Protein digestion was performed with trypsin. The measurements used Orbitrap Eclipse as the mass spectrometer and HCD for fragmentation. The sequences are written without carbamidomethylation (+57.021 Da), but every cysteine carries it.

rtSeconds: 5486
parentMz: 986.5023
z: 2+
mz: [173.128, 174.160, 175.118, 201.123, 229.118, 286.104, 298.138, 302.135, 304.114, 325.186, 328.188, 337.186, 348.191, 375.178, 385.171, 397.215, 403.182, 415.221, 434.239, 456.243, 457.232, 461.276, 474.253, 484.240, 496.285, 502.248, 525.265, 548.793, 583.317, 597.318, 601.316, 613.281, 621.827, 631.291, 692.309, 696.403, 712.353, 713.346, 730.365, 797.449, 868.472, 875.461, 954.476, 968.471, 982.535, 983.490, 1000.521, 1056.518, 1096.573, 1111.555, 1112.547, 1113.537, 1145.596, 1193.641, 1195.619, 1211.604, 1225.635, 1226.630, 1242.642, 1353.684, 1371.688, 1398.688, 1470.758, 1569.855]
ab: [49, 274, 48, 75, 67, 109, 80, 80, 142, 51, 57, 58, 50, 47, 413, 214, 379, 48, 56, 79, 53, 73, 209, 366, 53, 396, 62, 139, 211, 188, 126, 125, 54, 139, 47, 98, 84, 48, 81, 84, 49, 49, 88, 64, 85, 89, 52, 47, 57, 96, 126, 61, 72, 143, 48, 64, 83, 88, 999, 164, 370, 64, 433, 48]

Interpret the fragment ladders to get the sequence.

In neutral form, the 2+ precursor at m/z 986.5023 has a mass of 1970.990 Da.

With water plus a proton (19.018) as the starting point, the y ladder from the C-terminus reads:
y ion 397.215: +378.197 = unidentified residues
y ion 496.285: +99.070 = V
y ion 583.317: +87.032 = S
y ion 696.403: +113.086 = L/I
y ion 797.449: +101.046 = T
y ion 868.472: +71.023 = A
y ion 982.535: +114.063 = N
y ion 1145.596: +163.061 = Y
y ion 1242.642: +97.046 = P
y ion 1371.688: +129.046 = E
y ion 1470.758: +99.070 = V
Step from the last y ion to MH+: 501.24 = unidentified residues

The b ions, taken from the N-terminus, build up from a proton (1.007):
b ion 302.135: +301.128 = unidentified residues
b ion 403.182: +101.047 = T
b ion 502.248: +99.066 = V
b ion 601.316: +99.068 = V
b ion 730.365: +129.049 = E

What the steps support is [gap 301.128]TVVEPYNATLSV[gap 378.197]; they leave the rest open. Leu and Ile weigh the same, so both are written L.

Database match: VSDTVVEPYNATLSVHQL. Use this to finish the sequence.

301.128 Da is VSD, whose residues add up to 301.127.
378.197 Da is HQL, whose residues add up to 378.202.
The whole peptide comes to 1970.995 Da, against 1970.990 measured.

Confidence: almost certain
Identified fragments: y3+ +HQL at 397.215; y4+ +V at 496.285; y5+ +S at 583.317; y6+ +L at 696.403; y7+ +T at 797.449; y8+ +A at 868.472; y9+ +N at 982.535; y10+ +Y at 1145.596; y11+ +P at 1242.642; y11++ at 621.827; y12+ +E at 1371.688; y13+ +V at 1470.758; b3+ +VSD at 302.135; b4+ +T at 403.182; b5+ +V at 502.248; b6+ +V at 601.316; b7+ +E at 730.365; y11-NH3+ at 1225.635; y12-H2O+ at 1353.684; b4-H2O+ at 385.171; b5-H2O+ at 484.240; b7-H2O+ at 712.353; a5+ at 474.253; TV-CO internal at 173.128; TV internal at 201.123; VE internal at 229.118; SDT-H2O internal at 286.104; SDT internal at 304.114; VVE internal at 328.188; DTVV internal at 415.221; y11-NH3+ isotope at 1226.630